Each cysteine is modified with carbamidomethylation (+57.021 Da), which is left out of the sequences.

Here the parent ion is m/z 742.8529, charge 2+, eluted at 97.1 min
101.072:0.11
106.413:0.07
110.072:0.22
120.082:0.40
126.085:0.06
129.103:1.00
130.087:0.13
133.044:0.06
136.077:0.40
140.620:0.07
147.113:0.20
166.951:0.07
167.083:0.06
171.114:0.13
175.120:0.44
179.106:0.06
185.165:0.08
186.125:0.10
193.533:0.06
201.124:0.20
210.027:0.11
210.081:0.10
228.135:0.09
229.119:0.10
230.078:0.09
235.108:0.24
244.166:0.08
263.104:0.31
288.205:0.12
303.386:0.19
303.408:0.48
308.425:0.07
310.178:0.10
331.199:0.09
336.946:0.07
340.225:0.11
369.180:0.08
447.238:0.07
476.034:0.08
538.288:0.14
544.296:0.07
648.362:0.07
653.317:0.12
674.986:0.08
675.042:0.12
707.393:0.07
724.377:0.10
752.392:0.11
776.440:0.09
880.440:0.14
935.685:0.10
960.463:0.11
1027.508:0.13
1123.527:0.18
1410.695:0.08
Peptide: DLNDFGAVN(deam)EVYK
How sure: firm, 99%
Could also be: none close
Mods: deamidation on N9
Formula: C66H97N15O24
Calculated mass: 1483.6831 Da
Error: +5.5 ppm
Taxon: Drosophila melanogaster
Peaks accounted for:
147.113	y1+ +K
310.178	y2+ +Y
538.288	y4+ +EV
653.317	y5+ +N(deam)
752.392	y6+ +V
880.440	y8+ +GA
1027.508	y9+ +F
229.119	b2+ +DL
129.103	y1-H2O+
130.087	y1-NH3+
201.124	a2+
228.135	int GAV
120.082	imm. F
136.077	imm. Y

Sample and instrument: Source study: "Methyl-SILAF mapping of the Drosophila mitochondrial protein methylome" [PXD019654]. In terms of species, the sample is from Drosophila melanogaster. Enzymatic digestion was performed using trypsin. The fragments were produced by HCD.